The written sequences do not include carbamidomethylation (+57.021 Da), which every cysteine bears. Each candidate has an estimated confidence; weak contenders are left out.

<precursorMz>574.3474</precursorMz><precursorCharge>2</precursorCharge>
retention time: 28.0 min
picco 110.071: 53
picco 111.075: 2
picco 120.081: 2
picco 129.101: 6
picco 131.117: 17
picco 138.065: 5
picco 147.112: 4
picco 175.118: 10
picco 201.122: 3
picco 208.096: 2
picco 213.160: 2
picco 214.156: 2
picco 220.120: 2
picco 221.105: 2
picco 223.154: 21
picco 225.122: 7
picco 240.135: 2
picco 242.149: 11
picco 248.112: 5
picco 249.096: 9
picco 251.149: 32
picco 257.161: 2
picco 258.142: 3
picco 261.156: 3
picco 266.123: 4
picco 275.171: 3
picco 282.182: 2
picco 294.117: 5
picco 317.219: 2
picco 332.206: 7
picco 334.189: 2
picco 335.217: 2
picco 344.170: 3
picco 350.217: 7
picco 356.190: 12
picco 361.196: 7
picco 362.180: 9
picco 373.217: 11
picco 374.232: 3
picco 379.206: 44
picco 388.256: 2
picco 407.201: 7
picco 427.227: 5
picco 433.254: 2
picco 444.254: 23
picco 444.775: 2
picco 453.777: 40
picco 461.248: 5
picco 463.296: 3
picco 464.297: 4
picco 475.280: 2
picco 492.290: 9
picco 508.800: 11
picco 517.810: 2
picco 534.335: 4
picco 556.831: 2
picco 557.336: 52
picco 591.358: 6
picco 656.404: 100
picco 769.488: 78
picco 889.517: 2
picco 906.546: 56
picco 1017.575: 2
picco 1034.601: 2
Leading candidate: IQHLVIAPTR
Confidence: very high
Mass error: -6.2 ppm | Intensity explained: 84% | Bond coverage: 8 of 9 | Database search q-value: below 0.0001 | Residues whose order the peaks leave open: P8-T9
Fragment annotation:
110.07,imm. H
111.08,imm. H iso1
175.12,y1
213.16,int(LV)
214.16,a2
223.15,int(HL-CO)
225.12,b2-NH3
242.15,b2
251.15,int(HL)
266.12,int(QH)
282.18,int(IAP)
350.22,int(HLV)
356.19,y3-NH3
361.20,b3-H2O
362.18,b3-NH3
373.22,y3
379.21,b3
427.23,y4-NH3
444.25,y4
444.78,y8-H2O++
453.78,y8++
464.30,a4
492.29,b4
508.80,y9-H2O++
517.81,y9++
557.34,y5
591.36,b5
656.40,y6
769.49,y7
889.52,y8-NH3
906.55,y8
1017.58,y9-NH3
1034.60,y9

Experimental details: Proteins were subjected to digestion with trypsin. Instrument used: Orbitrap Exploris 480. Fragmentation used: HCD.